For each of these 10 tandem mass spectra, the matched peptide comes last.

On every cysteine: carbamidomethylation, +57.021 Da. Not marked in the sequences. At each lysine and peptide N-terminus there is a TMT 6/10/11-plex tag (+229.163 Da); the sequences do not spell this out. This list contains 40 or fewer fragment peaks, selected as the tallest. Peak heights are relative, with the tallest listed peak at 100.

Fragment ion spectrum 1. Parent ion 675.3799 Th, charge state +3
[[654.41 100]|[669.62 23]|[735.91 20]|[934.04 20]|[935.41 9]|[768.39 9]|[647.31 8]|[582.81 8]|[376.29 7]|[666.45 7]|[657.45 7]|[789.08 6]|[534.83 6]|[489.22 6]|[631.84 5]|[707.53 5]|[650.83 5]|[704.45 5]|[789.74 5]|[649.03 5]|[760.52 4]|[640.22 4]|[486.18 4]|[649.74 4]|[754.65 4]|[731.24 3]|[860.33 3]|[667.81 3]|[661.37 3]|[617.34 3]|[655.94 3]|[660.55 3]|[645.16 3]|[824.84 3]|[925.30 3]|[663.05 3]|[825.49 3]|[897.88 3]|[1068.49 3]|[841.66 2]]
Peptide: IYRLEMEENQLK - very high
Matched intensity: 20%
Explained peaks:
[[654.41 100] = none|[669.62 23] = precursor-H2O+++|[735.91 20] = none|[934.04 20] = none|[935.41 9] = none|[768.39 9] = b10++|[647.31 8] = b8++|[582.81 8] = b7++|[376.29 7] = y1|[666.45 7] = none|[657.45 7] = none|[789.08 6] = none|[534.83 6] = none|[489.22 6] = none|[631.84 5] = none|[707.53 5] = none|[650.83 5] = none|[704.45 5] = b9++|[789.74 5] = none|[649.03 5] = none|[760.52 4] = none|[640.22 4] = none|[486.18 4] = none|[649.74 4] = none|[754.65 4] = none|[731.24 3] = none|[860.33 3] = none|[667.81 3] = none|[661.37 3] = none|[617.34 3] = y3|[655.94 3] = none|[660.55 3] = none|[645.16 3] = none|[824.84 3] = none|[925.30 3] = none|[663.05 3] = none|[825.49 3] = none|[897.88 3] = none|[1068.49 3] = none|[841.66 2] = y11++]

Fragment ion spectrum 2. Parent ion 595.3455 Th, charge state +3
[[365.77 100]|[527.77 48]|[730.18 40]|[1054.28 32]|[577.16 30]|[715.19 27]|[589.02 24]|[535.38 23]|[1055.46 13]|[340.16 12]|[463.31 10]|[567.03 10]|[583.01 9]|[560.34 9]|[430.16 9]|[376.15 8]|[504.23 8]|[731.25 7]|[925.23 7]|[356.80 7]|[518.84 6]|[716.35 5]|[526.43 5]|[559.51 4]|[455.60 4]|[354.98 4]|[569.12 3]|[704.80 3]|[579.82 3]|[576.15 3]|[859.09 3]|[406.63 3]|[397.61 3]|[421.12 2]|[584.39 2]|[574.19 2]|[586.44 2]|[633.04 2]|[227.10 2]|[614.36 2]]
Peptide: AIEATPLEPEQK - very high
Matched intensity: 80%
Explained peaks:
[[365.77 100] = y4++|[527.77 48] = b8++|[730.18 40] = y4|[1054.28 32] = b8|[577.16 30] = y8-NH3++ or y8-H2O++|[715.19 27] = b5|[589.02 24] = none|[535.38 23] = y7++|[1055.46 13] = b8 isotope|[340.16 12] = none|[463.31 10] = b7++|[567.03 10] = b9-H2O++|[583.01 9] = none|[560.34 9] = none|[430.16 9] = y5++|[376.15 8] = y1|[504.23 8] = y2|[731.25 7] = y4 isotope|[925.23 7] = b7|[356.80 7] = none|[518.84 6] = none|[716.35 5] = b5 isotope|[526.43 5] = none|[559.51 4] = none|[455.60 4] = none|[354.98 4] = none|[569.12 3] = none|[704.80 3] = b11++|[579.82 3] = none|[576.15 3] = b9++|[859.09 3] = y5|[406.63 3] = b6++|[397.61 3] = b6-H2O++|[421.12 2] = none|[584.39 2] = none|[574.19 2] = none|[586.44 2] = none|[633.04 2] = y3|[227.10 2] = none|[614.36 2] = b4]

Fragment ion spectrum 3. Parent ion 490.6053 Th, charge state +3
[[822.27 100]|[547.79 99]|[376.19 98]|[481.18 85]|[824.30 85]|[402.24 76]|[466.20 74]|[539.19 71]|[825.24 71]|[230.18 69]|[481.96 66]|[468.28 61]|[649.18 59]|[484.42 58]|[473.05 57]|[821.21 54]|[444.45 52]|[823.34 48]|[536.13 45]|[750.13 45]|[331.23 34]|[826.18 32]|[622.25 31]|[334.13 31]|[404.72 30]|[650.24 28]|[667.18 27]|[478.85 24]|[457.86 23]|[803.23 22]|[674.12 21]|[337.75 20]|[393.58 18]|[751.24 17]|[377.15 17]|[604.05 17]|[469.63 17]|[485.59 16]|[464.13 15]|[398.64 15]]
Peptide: TASNAEQYK - very high
Matched intensity: 31%
Explained peaks:
[[822.27 100] = none|[547.79 99] = b8++|[376.19 98] = y1|[481.18 85] = none|[824.30 85] = none|[402.24 76] = b2 or b6++|[466.20 74] = b7++|[539.19 71] = y2|[825.24 71] = none|[230.18 69] = none|[481.96 66] = none|[468.28 61] = none|[649.18 59] = none|[484.42 58] = none|[473.05 57] = none|[821.21 54] = none|[444.45 52] = none|[823.34 48] = none|[536.13 45] = none|[750.13 45] = none|[331.23 34] = b1|[826.18 32] = none|[622.25 31] = none|[334.13 31] = none|[404.72 30] = none|[650.24 28] = none|[667.18 27] = y3|[478.85 24] = none|[457.86 23] = none|[803.23 22] = b6|[674.12 21] = b5|[337.75 20] = b5++|[393.58 18] = none|[751.24 17] = none|[377.15 17] = y1 isotope|[604.05 17] = none|[469.63 17] = none|[485.59 16] = none|[464.13 15] = none|[398.64 15] = y4++]

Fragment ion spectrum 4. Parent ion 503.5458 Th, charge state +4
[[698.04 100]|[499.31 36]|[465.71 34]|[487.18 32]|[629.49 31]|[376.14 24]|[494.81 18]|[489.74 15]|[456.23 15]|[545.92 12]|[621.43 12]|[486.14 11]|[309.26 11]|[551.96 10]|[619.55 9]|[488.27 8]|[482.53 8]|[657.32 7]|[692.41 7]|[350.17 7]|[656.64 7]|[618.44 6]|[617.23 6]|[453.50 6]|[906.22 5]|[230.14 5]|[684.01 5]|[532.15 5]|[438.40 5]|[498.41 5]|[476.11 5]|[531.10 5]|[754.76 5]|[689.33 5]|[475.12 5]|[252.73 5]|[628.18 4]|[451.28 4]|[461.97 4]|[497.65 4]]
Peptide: VNANAAARPYHIQK - very high
Matched intensity: 47%
Explained peaks:
[[698.04 100] = b11++|[499.31 36] = none|[465.71 34] = b11+++|[487.18 32] = none|[629.49 31] = b10++|[376.14 24] = y1|[494.81 18] = none|[489.74 15] = none|[456.23 15] = none|[545.92 12] = none|[621.43 12] = y8++|[486.14 11] = a3 or y2-H2O|[309.26 11] = y3++|[551.96 10] = none|[619.55 9] = none|[488.27 8] = none|[482.53 8] = none|[657.32 7] = none|[692.41 7] = y10++|[350.17 7] = none|[656.64 7] = none|[618.44 6] = none|[617.23 6] = none|[453.50 6] = none|[906.22 5] = none|[230.14 5] = none|[684.01 5] = none|[532.15 5] = none|[438.40 5] = none|[498.41 5] = none|[476.11 5] = none|[531.10 5] = none|[754.76 5] = none|[689.33 5] = none|[475.12 5] = none|[252.73 5] = y2++|[628.18 4] = b4|[451.28 4] = none|[461.97 4] = none|[497.65 4] = none]

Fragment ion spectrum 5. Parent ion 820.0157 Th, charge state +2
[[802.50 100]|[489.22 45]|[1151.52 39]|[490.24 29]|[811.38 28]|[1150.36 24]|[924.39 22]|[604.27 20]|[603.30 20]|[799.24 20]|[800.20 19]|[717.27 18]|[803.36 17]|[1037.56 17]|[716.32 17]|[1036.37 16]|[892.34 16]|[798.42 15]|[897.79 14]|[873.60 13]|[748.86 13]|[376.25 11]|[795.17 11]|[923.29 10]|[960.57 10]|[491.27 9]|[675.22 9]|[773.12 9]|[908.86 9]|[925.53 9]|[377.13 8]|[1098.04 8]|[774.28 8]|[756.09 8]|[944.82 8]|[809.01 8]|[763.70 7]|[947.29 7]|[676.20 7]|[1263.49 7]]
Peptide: FLLLTFADLK - very high
Matched intensity: 29%
Explained peaks:
[[802.50 100] = none|[489.22 45] = y2|[1151.52 39] = none|[490.24 29] = b2|[811.38 28] = none|[1150.36 24] = none|[924.39 22] = none|[604.27 20] = y3|[603.30 20] = b3|[799.24 20] = none|[800.20 19] = none|[717.27 18] = none|[803.36 17] = none|[1037.56 17] = none|[716.32 17] = b4|[1036.37 16] = y7|[892.34 16] = none|[798.42 15] = none|[897.79 14] = none|[873.60 13] = none|[748.86 13] = none|[376.25 11] = y1|[795.17 11] = none|[923.29 10] = y6|[960.57 10] = none|[491.27 9] = b2 isotope|[675.22 9] = y4|[773.12 9] = none|[908.86 9] = none|[925.53 9] = none|[377.13 8] = b1|[1098.04 8] = none|[774.28 8] = none|[756.09 8] = none|[944.82 8] = none|[809.01 8] = none|[763.70 7] = none|[947.29 7] = none|[676.20 7] = none|[1263.49 7] = b9]

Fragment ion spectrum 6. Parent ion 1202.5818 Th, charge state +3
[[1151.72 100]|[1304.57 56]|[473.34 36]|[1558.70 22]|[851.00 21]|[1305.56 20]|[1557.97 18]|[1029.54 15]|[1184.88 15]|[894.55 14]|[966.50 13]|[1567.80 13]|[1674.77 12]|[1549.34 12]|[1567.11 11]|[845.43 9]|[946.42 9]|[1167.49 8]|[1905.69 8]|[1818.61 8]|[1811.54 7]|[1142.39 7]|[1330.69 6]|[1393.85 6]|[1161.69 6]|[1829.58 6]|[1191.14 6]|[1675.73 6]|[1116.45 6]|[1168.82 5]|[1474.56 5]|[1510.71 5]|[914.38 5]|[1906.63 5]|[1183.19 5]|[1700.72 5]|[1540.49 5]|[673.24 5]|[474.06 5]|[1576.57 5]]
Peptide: AISNDALDSSTPGSEGSSPDAQEDVTGDSLPK - high
Matched intensity: 75%
Explained peaks:
[[1151.72 100] = y21++|[1304.57 56] = b11|[473.34 36] = y2|[1558.70 22] = none|[851.00 21] = y14++|[1305.56 20] = b11 isotope|[1557.97 18] = b30-H2O++|[1029.54 15] = b8|[1184.88 15] = none|[894.55 14] = y15++|[966.50 13] = y17++|[1567.80 13] = none|[1674.77 12] = b15|[1549.34 12] = none|[1567.11 11] = b30++|[845.43 9] = y6|[946.42 9] = y7|[1167.49 8] = none|[1905.69 8] = b18|[1818.61 8] = b17|[1811.54 7] = none|[1142.39 7] = none|[1330.69 6] = b25++|[1393.85 6] = none|[1161.69 6] = none|[1829.58 6] = none|[1191.14 6] = none|[1675.73 6] = b15 isotope|[1116.45 6] = b9|[1168.82 5] = none|[1474.56 5] = none|[1510.71 5] = b29++|[914.38 5] = b7|[1906.63 5] = b18 isotope|[1183.19 5] = none|[1700.72 5] = y14|[1540.49 5] = none|[673.24 5] = y4|[474.06 5] = y7++|[1576.57 5] = none]

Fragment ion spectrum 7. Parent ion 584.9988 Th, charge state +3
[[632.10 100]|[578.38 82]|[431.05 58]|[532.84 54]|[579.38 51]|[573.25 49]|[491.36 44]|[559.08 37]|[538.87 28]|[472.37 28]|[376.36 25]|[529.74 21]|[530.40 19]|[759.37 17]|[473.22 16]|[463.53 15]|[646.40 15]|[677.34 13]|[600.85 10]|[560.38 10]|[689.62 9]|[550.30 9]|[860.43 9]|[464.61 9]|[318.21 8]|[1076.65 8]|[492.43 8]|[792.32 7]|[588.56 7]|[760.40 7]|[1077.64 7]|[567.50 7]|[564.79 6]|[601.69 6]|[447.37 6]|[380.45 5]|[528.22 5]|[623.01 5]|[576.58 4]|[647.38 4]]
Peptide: MTAILTTDVSDK - very high
Matched intensity: 62%
Explained peaks:
[[632.10 100] = b10++|[578.38 82] = y3|[431.05 58] = b6++|[532.84 54] = none|[579.38 51] = none|[573.25 49] = none|[491.36 44] = y2|[559.08 37] = none|[538.87 28] = b8++|[472.37 28] = b7-H2O++|[376.36 25] = y1|[529.74 21] = b8-H2O++|[530.40 19] = none|[759.37 17] = b5|[473.22 16] = none|[463.53 15] = none|[646.40 15] = b4 or y10++|[677.34 13] = y4|[600.85 10] = none|[560.38 10] = y3-H2O|[689.62 9] = b11++|[550.30 9] = none|[860.43 9] = b6|[464.61 9] = none|[318.21 8] = none|[1076.65 8] = b8|[492.43 8] = y2 isotope|[792.32 7] = y5|[588.56 7] = b9++|[760.40 7] = b5 isotope|[1077.64 7] = b8 isotope|[567.50 7] = none|[564.79 6] = none|[601.69 6] = none|[447.37 6] = y6++|[380.45 5] = none|[528.22 5] = none|[623.01 5] = b10-H2O++|[576.58 4] = none|[647.38 4] = none]

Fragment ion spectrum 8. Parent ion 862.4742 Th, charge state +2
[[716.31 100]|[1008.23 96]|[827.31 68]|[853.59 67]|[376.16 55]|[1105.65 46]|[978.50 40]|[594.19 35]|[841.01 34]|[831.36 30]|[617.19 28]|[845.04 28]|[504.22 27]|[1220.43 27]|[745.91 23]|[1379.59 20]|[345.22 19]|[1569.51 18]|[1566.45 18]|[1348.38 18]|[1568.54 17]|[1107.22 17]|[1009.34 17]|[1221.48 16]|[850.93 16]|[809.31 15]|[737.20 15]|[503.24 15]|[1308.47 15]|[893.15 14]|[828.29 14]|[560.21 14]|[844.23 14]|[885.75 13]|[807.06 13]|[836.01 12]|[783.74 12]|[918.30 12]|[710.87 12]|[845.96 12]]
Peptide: DASGWFDVLQK - very high
Matched intensity: 57%
Explained peaks:
[[716.31 100] = y4|[1008.23 96] = b7|[827.31 68] = none|[853.59 67] = precursor-H2O++|[376.16 55] = y1|[1105.65 46] = none|[978.50 40] = y6|[594.19 35] = none|[841.01 34] = none|[831.36 30] = y5|[617.19 28] = y3|[845.04 28] = none|[504.22 27] = y2|[1220.43 27] = b9|[745.91 23] = none|[1379.59 20] = y10|[345.22 19] = b1|[1569.51 18] = none|[1566.45 18] = none|[1348.38 18] = b10|[1568.54 17] = none|[1107.22 17] = b8|[1009.34 17] = b7 isotope|[1221.48 16] = none|[850.93 16] = none|[809.31 15] = none|[737.20 15] = none|[503.24 15] = b3|[1308.47 15] = y9|[893.15 14] = b6|[828.29 14] = none|[560.21 14] = b4|[844.23 14] = none|[885.75 13] = none|[807.06 13] = none|[836.01 12] = none|[783.74 12] = none|[918.30 12] = none|[710.87 12] = none|[845.96 12] = none]

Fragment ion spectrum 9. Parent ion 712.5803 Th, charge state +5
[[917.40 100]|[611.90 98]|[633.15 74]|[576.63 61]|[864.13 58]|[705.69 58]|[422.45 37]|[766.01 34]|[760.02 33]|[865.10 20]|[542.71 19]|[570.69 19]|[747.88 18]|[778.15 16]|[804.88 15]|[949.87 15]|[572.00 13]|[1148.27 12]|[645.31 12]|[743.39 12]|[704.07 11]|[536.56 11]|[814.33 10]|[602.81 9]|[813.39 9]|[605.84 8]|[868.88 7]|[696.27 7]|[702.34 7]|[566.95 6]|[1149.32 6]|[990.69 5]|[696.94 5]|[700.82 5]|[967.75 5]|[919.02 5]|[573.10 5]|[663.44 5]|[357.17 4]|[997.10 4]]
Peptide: GSPTPSGTRPTTGQATPQSQQPPKPPEQSR - high
Matched intensity: 35%
Explained peaks:
[[917.40 100] = y14++|[611.90 98] = none|[633.15 74] = y9++|[576.63 61] = none|[864.13 58] = b16++|[705.69 58] = none|[422.45 37] = none|[766.01 34] = none|[760.02 33] = none|[865.10 20] = none|[542.71 19] = none|[570.69 19] = none|[747.88 18] = none|[778.15 16] = b14++|[804.88 15] = none|[949.87 15] = b24+++|[572.00 13] = none|[1148.27 12] = b21++|[645.31 12] = none|[743.39 12] = none|[704.07 11] = none|[536.56 11] = none|[814.33 10] = none|[602.81 9] = none|[813.39 9] = b7 or b15++|[605.84 8] = none|[868.88 7] = none|[696.27 7] = y6-NH3|[702.34 7] = none|[566.95 6] = none|[1149.32 6] = none|[990.69 5] = none|[696.94 5] = y10++|[700.82 5] = none|[967.75 5] = none|[919.02 5] = none|[573.10 5] = none|[663.44 5] = none|[357.17 4] = none|[997.10 4] = none]

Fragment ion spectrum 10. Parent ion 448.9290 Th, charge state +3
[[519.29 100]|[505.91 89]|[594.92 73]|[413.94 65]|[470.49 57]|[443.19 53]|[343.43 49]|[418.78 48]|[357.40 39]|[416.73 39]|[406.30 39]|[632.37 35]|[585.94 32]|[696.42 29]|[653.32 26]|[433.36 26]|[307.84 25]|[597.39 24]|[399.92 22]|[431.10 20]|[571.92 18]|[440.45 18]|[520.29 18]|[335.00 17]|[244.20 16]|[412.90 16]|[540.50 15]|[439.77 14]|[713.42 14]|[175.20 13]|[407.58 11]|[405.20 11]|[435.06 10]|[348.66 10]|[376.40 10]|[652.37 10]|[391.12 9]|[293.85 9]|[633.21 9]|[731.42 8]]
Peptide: RGGNVILACR - very high
Matched intensity: 49%
Explained peaks:
[[519.29 100] = y4|[505.91 89] = b8++|[594.92 73] = none|[413.94 65] = b6++|[470.49 57] = b7++|[443.19 53] = none|[343.43 49] = none|[418.78 48] = none|[357.40 39] = b5++|[416.73 39] = none|[406.30 39] = y3|[632.37 35] = y5|[585.94 32] = b9++|[696.42 29] = none|[653.32 26] = none|[433.36 26] = none|[307.84 25] = none|[597.39 24] = b4-NH3|[399.92 22] = none|[431.10 20] = none|[571.92 18] = none|[440.45 18] = none|[520.29 18] = y4 isotope|[335.00 17] = y2|[244.20 16] = none|[412.90 16] = none|[540.50 15] = none|[439.77 14] = none|[713.42 14] = b5|[175.20 13] = y1|[407.58 11] = none|[405.20 11] = none|[435.06 10] = none|[348.66 10] = none|[376.40 10] = none|[652.37 10] = none|[391.12 9] = none|[293.85 9] = none|[633.21 9] = y5 isotope|[731.42 8] = y6]

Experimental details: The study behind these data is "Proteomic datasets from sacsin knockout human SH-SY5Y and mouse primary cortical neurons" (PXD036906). Source organism: Mus musculus. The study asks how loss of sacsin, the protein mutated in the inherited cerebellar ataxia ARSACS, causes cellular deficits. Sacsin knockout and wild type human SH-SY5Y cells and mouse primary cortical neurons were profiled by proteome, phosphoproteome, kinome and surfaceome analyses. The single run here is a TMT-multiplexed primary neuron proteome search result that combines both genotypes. Lysates acetone precipitated, reduced, alkylated, trypsin digested, TMT labelled and mixed, high pH reversed-phase fractionated into 24 concatenated fractions; nanoLC C18 on Orbitrap Fusion Lumos in SPS-MS3 mode. For digestion, trypsin was used. Fragmentation mode: CID. Fragment m/z values are accurate only to about 0.5.